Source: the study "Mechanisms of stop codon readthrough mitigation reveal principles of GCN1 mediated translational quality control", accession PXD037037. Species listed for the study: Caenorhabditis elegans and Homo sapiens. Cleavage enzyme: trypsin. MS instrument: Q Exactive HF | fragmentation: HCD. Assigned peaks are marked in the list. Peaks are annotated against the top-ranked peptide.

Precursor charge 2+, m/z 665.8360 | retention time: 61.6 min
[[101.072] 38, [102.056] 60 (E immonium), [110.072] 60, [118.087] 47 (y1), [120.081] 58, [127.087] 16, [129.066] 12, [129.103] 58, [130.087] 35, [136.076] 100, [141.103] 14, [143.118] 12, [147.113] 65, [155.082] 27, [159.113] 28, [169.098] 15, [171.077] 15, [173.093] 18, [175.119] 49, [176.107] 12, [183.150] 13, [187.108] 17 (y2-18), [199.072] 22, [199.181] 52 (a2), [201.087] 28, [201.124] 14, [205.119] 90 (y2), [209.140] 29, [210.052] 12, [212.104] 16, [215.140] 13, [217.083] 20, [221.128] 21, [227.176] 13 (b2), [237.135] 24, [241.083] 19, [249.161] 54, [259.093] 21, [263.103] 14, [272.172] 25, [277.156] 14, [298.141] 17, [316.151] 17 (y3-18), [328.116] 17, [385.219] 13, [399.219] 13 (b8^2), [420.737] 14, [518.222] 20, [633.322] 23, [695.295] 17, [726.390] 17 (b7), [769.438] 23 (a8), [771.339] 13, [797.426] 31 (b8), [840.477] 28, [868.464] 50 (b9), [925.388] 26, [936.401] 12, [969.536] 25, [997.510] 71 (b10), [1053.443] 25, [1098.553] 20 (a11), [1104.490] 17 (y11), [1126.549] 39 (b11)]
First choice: LLGRDGNAAEESV - confident
Modifications: none; Elemental formula: C54H91N17O22; Error: +3.7 ppm; Intensity explained: 32%; Bond coverage: 7 of 12; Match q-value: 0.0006; From protein: GDP-fucose transporter (nstp-10, Q968A5); Residues: 351-363; Organism: Caenorhabditis elegans